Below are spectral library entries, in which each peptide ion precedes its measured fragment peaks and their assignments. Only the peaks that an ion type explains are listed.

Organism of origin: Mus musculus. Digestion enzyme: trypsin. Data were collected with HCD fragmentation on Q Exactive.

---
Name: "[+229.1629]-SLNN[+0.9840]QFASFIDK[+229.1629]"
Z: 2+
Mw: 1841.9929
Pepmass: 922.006
mz_array: [120.081, 230.170, 289.208, 317.203, 359.250, 376.276, 402.292, 412.276, 430.287, 491.303, 516.336, 544.330, 604.388, 659.356, 751.453, 759.419, 787.415, 838.487, 906.487, 909.526, 913.497, 934.483, 1005.520, 1056.594, 1074.542, 1092.550, 1167.632, 1184.657, 1221.611, 1239.626, 1467.733]
intensity_array: [1174, 9999, 1069, 2944, 337, 9164, 786, 250, 1304, 1650, 329, 1053, 944, 5659, 557, 326, 1638, 920, 602, 739, 435, 1011, 776, 364, 383, 355, 368, 330, 303, 194, 445]
annotation: ["imm(F)", "tag ion", "a1", "b1", "y1-17", "y1", "a2", "b2-18", "b2", "y2", "a3", "b3", "y3", "b4", "y4", "a5", "b5", "y5", "a6", "y6", "prec-17^2", "b6", "b7", "y7", "b8-18", "b8", "y8-17", "y8", "b9-18", "b9", "b11"]
Match confidence: firm, 99%